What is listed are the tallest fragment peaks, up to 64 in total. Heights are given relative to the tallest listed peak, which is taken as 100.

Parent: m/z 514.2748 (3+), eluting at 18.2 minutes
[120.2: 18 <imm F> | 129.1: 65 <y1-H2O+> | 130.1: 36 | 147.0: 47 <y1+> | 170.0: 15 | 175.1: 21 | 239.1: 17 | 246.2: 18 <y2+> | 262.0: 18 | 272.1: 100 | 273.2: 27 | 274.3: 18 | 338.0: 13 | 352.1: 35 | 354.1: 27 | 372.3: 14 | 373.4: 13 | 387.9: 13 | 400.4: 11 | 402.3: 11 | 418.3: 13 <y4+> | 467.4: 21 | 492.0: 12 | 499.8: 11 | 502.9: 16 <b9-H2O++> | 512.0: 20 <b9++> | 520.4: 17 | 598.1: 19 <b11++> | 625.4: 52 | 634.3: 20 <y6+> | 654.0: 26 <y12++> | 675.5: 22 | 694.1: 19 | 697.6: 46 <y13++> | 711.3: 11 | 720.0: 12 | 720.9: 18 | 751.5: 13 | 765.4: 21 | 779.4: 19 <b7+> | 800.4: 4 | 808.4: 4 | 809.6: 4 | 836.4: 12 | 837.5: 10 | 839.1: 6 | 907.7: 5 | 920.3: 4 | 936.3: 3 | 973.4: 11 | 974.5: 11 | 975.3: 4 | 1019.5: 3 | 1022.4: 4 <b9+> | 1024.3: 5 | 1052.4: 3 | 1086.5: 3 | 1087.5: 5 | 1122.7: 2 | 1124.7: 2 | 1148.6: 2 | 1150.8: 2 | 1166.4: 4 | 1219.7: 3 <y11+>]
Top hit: FSSRGPFKDTATVK (firm)
Modified residues: none
Chemical formula: C69H109N19O21
Theoretical neutral mass: 1539.8045 Da
Error: -1.3 ppm
Matched intensity: 31%
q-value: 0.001
Order not shown by the fragments: R4-F7

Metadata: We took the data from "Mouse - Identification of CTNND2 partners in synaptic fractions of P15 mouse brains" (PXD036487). Taxon: Mus musculus. Digested with trypsin. Instrument: Orbitrap Fusion (fragmentation by HCD). Expect fragment mass errors of up to 0.5 m/z.